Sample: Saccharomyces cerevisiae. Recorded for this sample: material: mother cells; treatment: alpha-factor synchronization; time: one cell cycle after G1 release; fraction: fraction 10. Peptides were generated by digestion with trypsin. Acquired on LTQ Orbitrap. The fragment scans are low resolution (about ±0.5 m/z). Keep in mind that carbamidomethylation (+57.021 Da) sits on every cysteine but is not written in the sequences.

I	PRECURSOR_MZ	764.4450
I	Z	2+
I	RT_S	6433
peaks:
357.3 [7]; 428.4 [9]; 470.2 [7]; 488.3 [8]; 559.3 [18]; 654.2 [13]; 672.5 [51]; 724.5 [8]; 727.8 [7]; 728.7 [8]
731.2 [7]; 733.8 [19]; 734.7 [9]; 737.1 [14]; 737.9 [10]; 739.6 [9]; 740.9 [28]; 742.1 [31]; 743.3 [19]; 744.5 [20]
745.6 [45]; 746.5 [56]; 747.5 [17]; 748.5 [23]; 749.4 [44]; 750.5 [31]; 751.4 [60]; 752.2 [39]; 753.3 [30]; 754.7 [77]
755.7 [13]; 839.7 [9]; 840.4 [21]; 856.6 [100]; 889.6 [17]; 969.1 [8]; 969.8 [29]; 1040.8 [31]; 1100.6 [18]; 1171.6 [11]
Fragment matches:
* 357.3 = y3
* 428.4 = y4
* 470.2 = b5-H2O
* 488.3 = b5
* 559.3 = b6
* 672.5 = b7
* 751.4 = b8-H2O
* 840.4 = b9
* 856.6 = y8
* 969.8 = y9
* 1040.8 = y10
* 1100.6 = b11
* 1171.6 = b12
Peptide: SSAEIAIPALFAPLK
Match probability: 90%
Could also be: none found
Formula: C72H118N16O20
Explained intensity: 38%
Bonds covered: 6 of 14
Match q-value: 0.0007
Organism: Saccharomyces cerevisiae
Neutral mass: 1526.875 Da
Stretches of unproven order: S1-I5, P8-A9, L10-F11, P13-K15